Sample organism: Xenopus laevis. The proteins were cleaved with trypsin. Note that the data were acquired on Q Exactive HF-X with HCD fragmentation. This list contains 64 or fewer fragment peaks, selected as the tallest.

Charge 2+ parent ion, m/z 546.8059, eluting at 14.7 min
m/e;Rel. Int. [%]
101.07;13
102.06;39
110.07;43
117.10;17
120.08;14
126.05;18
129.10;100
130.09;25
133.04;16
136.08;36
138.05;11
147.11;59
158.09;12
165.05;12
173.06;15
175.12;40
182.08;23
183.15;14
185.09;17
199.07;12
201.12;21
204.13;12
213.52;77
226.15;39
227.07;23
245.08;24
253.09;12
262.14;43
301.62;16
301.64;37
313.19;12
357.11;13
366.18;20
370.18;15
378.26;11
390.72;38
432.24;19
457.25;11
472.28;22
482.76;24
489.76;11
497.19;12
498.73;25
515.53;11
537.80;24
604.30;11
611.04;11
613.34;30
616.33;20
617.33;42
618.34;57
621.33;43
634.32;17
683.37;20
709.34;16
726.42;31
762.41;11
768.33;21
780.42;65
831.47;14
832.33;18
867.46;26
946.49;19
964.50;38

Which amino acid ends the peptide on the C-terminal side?
K, that is, lysine.

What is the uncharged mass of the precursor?
From (m/z − 1.00728) × 2 we get 1091.597 Da.

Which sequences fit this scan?
KPSPPNPIDK
Conf.: 0.99

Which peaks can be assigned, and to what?
129.10 (y1-H2O); 130.09 (y1-NH3); 147.11 (y1); 226.15 (b2); 262.14 (y2); 313.19 (b3); 390.72 (y7++); 472.28 (y4); 482.76 (y9++); 537.80 (parent-H2O++); 604.30 (b6-NH3); 621.33 (b6); 634.32 (int. PPNPID); 683.37 (y6); 762.41 (y7-H2O); 780.42 (y7); 831.47 (b8); 867.46 (y8); 946.49 (b9); 964.50 (y9)

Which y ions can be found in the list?
y1, y2, y4, y6, y7, y8 and y9.

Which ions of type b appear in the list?
b2, b3, b6, b8 and b9.

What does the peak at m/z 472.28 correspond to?
m/z 472.28, ion y4, the last 4 residues (PIDK), charge 1+.